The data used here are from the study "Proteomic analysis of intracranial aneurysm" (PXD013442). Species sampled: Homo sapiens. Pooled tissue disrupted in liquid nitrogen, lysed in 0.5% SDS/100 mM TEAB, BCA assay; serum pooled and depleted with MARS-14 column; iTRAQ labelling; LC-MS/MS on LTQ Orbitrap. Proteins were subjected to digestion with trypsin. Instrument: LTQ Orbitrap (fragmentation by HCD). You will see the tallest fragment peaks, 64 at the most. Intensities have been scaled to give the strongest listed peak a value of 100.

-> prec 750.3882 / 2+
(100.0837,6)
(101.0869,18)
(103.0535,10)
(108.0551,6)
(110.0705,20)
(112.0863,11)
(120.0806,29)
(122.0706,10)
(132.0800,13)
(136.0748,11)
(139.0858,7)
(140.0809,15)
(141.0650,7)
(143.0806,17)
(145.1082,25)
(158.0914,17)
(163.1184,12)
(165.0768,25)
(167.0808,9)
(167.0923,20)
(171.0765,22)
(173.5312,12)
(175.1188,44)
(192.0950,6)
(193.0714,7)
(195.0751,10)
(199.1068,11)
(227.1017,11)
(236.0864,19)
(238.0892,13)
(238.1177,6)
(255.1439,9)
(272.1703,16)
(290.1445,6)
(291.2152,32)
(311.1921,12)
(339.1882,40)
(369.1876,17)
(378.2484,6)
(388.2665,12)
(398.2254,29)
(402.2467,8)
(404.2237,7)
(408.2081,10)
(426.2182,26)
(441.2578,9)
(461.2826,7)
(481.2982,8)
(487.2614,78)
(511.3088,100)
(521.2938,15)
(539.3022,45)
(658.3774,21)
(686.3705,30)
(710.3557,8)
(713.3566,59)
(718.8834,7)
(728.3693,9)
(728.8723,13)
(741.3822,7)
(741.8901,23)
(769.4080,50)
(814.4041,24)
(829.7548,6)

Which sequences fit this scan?
* (+144.10)-H(+57.02)SIFTPETNPR (90%)

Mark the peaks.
[(511.3088, "a3"), (487.2614, "y4"), (713.3566, "y6"), (769.4080, "b5-H2O"), (539.3022, "b3"), (175.1188, "y1"), (339.1882, "b1"), (686.3705, "b4"), (398.2254, "a2"), (120.0806, "F immonium"), (426.2182, "b2"), (145.1082, "cleaved tag"), (814.4041, "y7"), (658.3774, "a4"), (110.0705, "H immonium"), (369.1876, "y3-NH3"), (158.0914, "y1-NH3"), (272.1703, "y2"), (521.2938, "b3-H2O"), (311.1921, "a1"), (199.1068, "internal-TP"), (112.0863, "R-NH3 immonium"), (227.1017, "internal-PE"), (408.2081, "b2-H2O"), (255.1439, "y2-NH3"), (741.3822, "prec-H2O^2")]

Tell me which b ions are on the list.
b1, b2, b3 and b4.